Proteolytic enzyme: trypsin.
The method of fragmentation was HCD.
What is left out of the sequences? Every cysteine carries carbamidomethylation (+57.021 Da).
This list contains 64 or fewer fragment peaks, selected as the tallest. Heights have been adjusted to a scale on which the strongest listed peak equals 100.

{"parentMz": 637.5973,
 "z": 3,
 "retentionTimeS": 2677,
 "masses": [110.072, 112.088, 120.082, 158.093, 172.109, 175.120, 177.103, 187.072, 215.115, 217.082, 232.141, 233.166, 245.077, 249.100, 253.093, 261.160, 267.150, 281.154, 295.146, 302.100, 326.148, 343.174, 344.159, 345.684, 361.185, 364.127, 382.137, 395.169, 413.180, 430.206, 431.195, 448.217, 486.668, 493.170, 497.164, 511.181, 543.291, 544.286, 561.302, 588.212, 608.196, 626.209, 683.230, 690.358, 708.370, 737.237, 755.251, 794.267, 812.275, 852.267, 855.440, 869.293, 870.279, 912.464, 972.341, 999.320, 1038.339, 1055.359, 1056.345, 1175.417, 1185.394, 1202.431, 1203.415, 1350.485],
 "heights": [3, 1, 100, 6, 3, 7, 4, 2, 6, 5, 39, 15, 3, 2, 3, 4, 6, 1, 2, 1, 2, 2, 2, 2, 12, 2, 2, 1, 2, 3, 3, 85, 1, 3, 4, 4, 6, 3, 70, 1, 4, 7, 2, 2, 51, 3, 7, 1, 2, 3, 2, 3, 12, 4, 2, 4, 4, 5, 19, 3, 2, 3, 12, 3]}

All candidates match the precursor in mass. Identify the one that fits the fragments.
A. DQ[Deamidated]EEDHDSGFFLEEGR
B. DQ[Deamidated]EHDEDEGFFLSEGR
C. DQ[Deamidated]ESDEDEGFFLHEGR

DQ[Deamidated]EHDEDEGFFLSEGR, choice B. Matching b and y ions: 6 for A, 18 for B and 4 for C.

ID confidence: 0.95
Assignments:
- Imm-H, 110.072
- Imm-R-NH3, 112.088
- Imm-F, 120.082
- y1-NH3, 158.093
- y1, 175.120
- internal EG, 187.072
- y2-NH3, 215.115
- a2, 217.082
- y2, 232.141
- internal FL-CO, 233.166
- b2, 245.077
- internal HD, 253.093
- internal FL, 261.160
- internal FF-CO, 267.150
- y5 2+, 281.154
- internal FF, 295.146
- internal DEG, 302.100
- y3-H2O, 343.174
- y3-NH3, 344.159
- y6-H2O 2+, 345.684
- y3, 361.185
- internal EHD-H2O, 364.127
- internal EHD, 382.137
- y4-H2O, 430.206
- y4-NH3, 431.195
- y4, 448.217
- b4-H2O, 493.170
- internal HDED, 497.164
- b4, 511.181
- y5-H2O, 543.291
- y5, 561.302
- b5-H2O, 608.196
- b5, 626.209
- y6-H2O, 690.358
- y6, 708.370
- b6-H2O, 737.237
- b6, 755.251
- b7-H2O, 852.267
- y7, 855.440
- b7, 870.279
- y8, 912.464
- b8, 999.320
- b9-H2O, 1038.339
- b9, 1056.345
- a10, 1175.417
- b10-H2O, 1185.394
- b10, 1203.415
- b11, 1350.485